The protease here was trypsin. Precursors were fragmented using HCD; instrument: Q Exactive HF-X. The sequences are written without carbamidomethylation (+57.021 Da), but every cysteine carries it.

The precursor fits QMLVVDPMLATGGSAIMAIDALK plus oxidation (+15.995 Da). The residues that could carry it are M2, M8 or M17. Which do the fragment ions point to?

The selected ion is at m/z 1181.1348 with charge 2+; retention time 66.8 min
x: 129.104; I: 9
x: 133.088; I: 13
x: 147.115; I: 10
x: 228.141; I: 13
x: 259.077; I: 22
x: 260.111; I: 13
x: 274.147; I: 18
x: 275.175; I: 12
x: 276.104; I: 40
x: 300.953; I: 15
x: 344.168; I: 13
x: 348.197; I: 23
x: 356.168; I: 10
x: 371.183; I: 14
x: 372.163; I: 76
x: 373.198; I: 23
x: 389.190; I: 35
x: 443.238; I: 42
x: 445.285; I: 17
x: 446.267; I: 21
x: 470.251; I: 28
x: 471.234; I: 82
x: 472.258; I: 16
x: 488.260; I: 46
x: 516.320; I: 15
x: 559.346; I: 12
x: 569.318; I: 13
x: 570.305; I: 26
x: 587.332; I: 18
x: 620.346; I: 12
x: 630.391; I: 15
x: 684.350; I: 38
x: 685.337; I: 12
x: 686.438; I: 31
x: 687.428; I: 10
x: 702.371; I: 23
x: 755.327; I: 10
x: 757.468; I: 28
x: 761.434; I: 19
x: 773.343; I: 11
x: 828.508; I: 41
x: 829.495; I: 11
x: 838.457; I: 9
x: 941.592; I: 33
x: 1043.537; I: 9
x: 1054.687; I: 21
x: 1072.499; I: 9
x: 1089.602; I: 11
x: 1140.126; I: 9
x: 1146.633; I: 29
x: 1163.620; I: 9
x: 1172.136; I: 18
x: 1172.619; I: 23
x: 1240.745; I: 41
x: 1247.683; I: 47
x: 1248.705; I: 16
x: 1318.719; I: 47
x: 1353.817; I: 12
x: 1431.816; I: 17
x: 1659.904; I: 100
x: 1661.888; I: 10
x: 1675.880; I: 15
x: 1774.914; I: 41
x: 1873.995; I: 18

Judged by b4 at 488.260, y17 at 1659.904 and y18 at 1774.914, the fit is to M2 and not to M8. Take y13 at 1247.683, y14 at 1318.719 and y17 at 1659.904: this evidence fits M2 and not M17. Localized to M2: QM(ox)LVVDPMLATGGSAIMAIDALK.

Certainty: near certain, 99%
Explained peaks: 129.104: y1-H2O | 147.115: y1 | 259.077: b2-NH3 | 276.104: b2 | 371.183: b3-H2O | 372.163: b3-NH3 | 389.190: b3 | 446.267: y4 | 470.251: b4-H2O | 471.234: b4-NH3 | 488.260: b4 | 559.346: y5 | 569.318: b5-H2O | 570.305: b5-NH3 | 587.332: b5 | 630.391: y6 | 684.350: b6-H2O | 685.337: b6-NH3 | 761.434: y7 | 1043.537: b9 | 1089.602: y11 | 1146.633: y12 | 1172.136: prec-H2O^2+ | 1172.619: prec-NH3^2+ | 1247.683: y13 | 1318.719: y14 | 1431.816: y15 | 1659.904: y17 | 1774.914: y18 | 1873.995: y19